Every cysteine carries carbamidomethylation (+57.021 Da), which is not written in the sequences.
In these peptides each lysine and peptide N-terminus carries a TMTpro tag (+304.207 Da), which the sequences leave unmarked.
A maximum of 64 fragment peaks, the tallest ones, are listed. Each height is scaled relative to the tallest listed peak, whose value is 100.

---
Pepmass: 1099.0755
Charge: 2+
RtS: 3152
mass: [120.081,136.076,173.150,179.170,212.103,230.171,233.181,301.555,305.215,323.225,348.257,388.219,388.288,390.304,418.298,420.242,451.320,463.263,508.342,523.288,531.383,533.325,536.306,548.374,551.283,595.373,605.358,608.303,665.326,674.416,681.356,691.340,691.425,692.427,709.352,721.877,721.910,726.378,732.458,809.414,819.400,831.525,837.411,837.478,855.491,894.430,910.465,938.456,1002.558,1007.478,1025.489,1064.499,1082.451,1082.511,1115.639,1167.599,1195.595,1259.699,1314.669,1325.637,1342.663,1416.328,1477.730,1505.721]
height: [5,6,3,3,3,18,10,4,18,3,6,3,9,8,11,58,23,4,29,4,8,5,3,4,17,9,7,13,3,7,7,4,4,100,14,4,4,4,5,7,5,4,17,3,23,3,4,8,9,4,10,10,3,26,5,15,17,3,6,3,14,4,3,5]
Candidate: DMGTQTSGLFYPSGK
Assignment confidence: 99%
PTMs: only the fixed ones
Formula: C85[13C]14H155N19[15N]4O30S
Theoretical neutral mass: 2196.1382 Da
Error: -0.8 ppm
Share of listed intensity explained: 78%
Precursor neutral mass: 2196.136 Da
Fragment ions: 120.081 = imm. F | 136.076 = imm. Y | 305.215 = cleaved tag | 420.242 = b1 | 451.320 = y1 | 508.342 = y2 | 523.288 = a2 | 551.283 = b2 | 595.373 = y3 | 608.303 = b3 | 674.416 = y4-H2O | 681.356 = a4 | 691.340 = b4-H2O | 692.427 = y4 | 709.352 = b4 | 809.414 = a5 | 819.400 = b5-H2O | 837.411 = b5 | 837.478 = y5-H2O | 855.491 = y5 | 910.465 = a6 | 938.456 = b6 | 1002.558 = y6 | 1007.478 = b7-H2O | 1025.489 = b7 | 1064.499 = b8-H2O | 1082.511 = b8 | 1115.639 = y7 | 1167.599 = a9 | 1195.595 = b9 | 1259.699 = y9 | 1314.669 = a10 | 1325.637 = b10-NH3 | 1342.663 = b10 | 1477.730 = a11 | 1505.721 = b11

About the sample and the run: In terms of species, the sample is from Rattus norvegicus. The sample: material: whole brain. enzyme=trypsin. Instrument and fragmentation method: Orbitrap Fusion, HCD.